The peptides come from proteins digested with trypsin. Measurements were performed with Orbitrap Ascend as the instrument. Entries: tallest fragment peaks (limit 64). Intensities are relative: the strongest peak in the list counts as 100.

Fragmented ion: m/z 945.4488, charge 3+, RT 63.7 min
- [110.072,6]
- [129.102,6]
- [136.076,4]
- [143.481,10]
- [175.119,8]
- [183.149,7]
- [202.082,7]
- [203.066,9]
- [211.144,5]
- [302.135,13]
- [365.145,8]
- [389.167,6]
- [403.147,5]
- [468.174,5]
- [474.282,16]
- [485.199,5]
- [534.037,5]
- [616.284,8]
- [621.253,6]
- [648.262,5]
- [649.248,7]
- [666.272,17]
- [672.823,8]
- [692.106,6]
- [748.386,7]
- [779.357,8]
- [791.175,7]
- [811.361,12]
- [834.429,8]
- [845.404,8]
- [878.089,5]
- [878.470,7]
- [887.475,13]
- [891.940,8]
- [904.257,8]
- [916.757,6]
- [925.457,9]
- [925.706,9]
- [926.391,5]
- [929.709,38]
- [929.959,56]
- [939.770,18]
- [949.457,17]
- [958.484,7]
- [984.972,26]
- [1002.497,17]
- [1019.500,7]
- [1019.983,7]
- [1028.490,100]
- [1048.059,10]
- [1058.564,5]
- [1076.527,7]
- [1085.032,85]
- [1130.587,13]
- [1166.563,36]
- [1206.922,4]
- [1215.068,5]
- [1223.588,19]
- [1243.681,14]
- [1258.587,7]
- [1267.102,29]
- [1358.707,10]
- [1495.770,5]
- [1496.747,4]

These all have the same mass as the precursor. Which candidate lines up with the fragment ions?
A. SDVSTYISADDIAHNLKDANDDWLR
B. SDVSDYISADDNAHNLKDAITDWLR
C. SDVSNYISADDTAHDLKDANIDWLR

Candidate C: SDVSNYISADDTAHDLKDANIDWLR.

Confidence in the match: 99%
Ions assigned:
110.07  imm H
136.08  imm Y
175.12  y1
202.08  int. SN
203.07  b2
302.14  b3
365.15  int. SNY
389.17  b4
403.15  int. ADDT
474.28  y3
485.20  b5-18
648.26  b6-18
649.25  b6-17
666.27  b6
748.39  y12^2
779.36  b7
834.43  y14^2
878.09  y23^3
887.48  y7
891.94  y15^2
939.77  parent-17^3
949.46  y16^2
984.97  y17^2
1002.50  y8
1019.98  y18-17^2
1028.49  y18^2
1076.53  y19-17^2
1085.03  y19^2
1130.59  y9
1166.56  y20^2
1215.07  y21-17^2
1223.59  y21^2
1243.68  y10
1258.59  y22-17^2
1267.10  y22^2
1358.71  y11
1495.77  y12